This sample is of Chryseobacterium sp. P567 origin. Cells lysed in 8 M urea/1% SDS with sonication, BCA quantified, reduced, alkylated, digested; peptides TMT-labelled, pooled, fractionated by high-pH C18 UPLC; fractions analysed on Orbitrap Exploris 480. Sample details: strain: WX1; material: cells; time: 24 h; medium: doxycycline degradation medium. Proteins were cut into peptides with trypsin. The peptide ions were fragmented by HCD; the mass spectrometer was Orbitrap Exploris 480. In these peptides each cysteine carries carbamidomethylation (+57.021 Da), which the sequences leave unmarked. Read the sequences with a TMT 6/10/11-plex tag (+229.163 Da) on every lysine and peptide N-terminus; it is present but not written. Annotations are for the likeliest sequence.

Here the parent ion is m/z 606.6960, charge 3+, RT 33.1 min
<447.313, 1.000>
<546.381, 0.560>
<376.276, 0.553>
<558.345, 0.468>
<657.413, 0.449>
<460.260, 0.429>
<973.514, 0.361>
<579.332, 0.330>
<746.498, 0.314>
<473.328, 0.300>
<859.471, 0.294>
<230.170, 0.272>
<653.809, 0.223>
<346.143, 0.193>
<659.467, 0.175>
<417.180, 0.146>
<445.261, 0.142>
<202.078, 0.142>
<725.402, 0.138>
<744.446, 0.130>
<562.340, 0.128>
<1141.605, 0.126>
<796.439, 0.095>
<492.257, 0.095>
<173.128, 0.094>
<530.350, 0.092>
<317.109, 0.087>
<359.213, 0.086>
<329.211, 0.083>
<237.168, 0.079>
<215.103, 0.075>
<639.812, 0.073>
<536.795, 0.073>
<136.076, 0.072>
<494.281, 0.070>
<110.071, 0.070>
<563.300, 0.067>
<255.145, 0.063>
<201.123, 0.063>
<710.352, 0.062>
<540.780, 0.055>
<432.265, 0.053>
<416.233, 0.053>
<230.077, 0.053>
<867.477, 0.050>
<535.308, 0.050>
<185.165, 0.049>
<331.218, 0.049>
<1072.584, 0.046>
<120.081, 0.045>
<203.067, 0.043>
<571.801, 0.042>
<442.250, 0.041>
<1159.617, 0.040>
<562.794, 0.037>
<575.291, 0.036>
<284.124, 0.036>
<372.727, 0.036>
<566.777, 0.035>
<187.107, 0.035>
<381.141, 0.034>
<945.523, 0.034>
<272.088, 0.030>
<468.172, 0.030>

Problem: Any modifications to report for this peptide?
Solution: No, nothing to report.

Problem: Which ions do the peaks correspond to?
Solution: 173.128: internal SL-28, 187.107: internal VS, 201.123: internal SL, 203.067: internal SD, 230.077: internal DN, 230.170: tag ion, 317.109: internal SDN, 331.218: b_1, 376.276: y_1, 445.261: b_2, 447.313: y_2, 530.350: a_3, 546.381: y_3, 558.345: b_3, 657.413: b_4, 659.467: y_4, 744.446: b_5, 746.498: y_5, 859.471: b_6, 945.523: a_7, 973.514: b_7, 1072.584: b_8, 1141.605: b_9-18, 1159.617: b_9

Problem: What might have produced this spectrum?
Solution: TNIVSDNVSLVAK (99%)